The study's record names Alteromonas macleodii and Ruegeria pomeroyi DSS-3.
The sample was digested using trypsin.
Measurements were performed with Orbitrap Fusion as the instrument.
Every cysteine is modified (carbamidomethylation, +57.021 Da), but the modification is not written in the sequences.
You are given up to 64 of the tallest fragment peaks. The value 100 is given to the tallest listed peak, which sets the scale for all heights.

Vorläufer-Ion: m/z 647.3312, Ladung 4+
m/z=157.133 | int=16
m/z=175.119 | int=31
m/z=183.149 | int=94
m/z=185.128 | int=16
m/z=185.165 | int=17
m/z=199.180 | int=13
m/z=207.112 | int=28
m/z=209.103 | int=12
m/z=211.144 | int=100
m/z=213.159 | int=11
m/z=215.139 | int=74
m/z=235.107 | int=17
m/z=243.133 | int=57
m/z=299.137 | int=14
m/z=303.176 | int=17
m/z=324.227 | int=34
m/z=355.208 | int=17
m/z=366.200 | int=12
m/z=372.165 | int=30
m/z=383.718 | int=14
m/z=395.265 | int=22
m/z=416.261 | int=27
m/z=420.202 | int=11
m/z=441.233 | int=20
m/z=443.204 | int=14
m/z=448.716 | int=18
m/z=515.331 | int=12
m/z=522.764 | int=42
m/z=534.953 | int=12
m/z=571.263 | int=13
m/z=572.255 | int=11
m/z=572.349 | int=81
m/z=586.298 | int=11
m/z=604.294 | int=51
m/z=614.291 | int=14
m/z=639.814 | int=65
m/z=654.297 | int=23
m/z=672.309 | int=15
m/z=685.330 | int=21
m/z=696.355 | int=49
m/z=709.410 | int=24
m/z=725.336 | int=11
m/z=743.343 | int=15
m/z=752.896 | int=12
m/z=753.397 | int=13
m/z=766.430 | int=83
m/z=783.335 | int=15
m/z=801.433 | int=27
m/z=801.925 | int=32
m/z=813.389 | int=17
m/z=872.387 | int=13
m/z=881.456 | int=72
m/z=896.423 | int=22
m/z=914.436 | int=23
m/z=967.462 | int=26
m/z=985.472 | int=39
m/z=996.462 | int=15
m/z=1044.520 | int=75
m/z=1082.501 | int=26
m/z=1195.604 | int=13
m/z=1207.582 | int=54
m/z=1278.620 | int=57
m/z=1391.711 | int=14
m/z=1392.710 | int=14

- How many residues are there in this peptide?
  It contains 23 residues.

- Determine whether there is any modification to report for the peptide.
  No, none.

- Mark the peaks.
  211.144 int PL
183.149 int PL-CO
766.430 y7+
572.349 y5+
1044.520 y9+
215.139 a2+
881.456 y8+
639.814 y11++
1278.620 y11+
243.133 b2+
1207.582 y10+
604.294 y10++
696.355 y12++
522.764 y9++
985.472 b9+
324.227 int PLI
175.119 y1+
372.165 int AYH
207.112 int AY-CO
416.261 y3+
967.462 b9-H2O+
709.410 y6+
914.436 b8+
395.265 int APLI
896.423 b8-H2O+
685.330 b6+
441.233 y8++
448.716 b8-H2O++
355.208 y6++
235.107 int AY
185.165 int VL-CO
813.389 b7+
303.176 y2+
185.128 int IA
157.133 int IA-CO
1392.710 y12+ isotope
383.718 y7++
1391.711 y12+
614.291 b5+
443.204 int AYHA
753.397 y13++ isotope
1195.604 b11+
209.103 int HA
752.896 y13++
515.331 y4+
586.298 a5+
213.159 int VL

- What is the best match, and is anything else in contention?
  LEAYHAQTAPLIAYYDGHGVLQR
Confidence: near certain

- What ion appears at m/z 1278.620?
  The m/z 1278.620 peak is y11+, meaning the last 11 residues (AYYDGHGVLQR), charge 1+.

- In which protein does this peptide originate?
  Adenylate kinase (adk-2, Q5LSF6, Ruegeria pomeroyi), residues 182 to 204.